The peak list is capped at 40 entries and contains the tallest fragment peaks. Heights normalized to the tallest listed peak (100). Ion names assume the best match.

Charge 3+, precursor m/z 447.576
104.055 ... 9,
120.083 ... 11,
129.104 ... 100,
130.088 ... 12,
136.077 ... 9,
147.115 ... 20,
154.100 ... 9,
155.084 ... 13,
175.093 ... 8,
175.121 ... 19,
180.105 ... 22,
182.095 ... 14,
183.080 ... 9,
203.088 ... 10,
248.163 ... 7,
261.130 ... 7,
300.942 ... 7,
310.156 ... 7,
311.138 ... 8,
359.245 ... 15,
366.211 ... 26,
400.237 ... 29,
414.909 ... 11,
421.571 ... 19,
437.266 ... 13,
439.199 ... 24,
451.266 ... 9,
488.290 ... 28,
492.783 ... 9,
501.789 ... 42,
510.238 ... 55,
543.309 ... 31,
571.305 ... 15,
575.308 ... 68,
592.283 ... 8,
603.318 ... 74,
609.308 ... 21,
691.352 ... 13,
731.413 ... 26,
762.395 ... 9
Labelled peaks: 175.121 y1 | 359.245 y3 | 488.290 y4 | 603.318 y5 | 731.413 y6 | 366.211 y6^2+ | 451.266 y8^2+ | 183.080 b2 | 311.138 b3 | 571.305 y10-NH3^2+ | 592.283 b6-H2O | 155.084 a2
Best match: (-17.03)-QAQEAVKDEAIR
Conf.: high
Chemical formula: C56H93N17O21
Calculated monoisotopic mass: 1339.6732 Da
Bonds covered: 8 of 11
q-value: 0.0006
Measured neutral mass: 1339.706 Da

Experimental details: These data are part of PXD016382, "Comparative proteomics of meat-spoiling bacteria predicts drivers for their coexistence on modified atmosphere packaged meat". Sample details: material: bacterial cells; medium: meat simulation medium; time: exponential growth phase. The enzyme used for digestion was trypsin. Note that the data were acquired on Q Exactive HF-X with HCD fragmentation.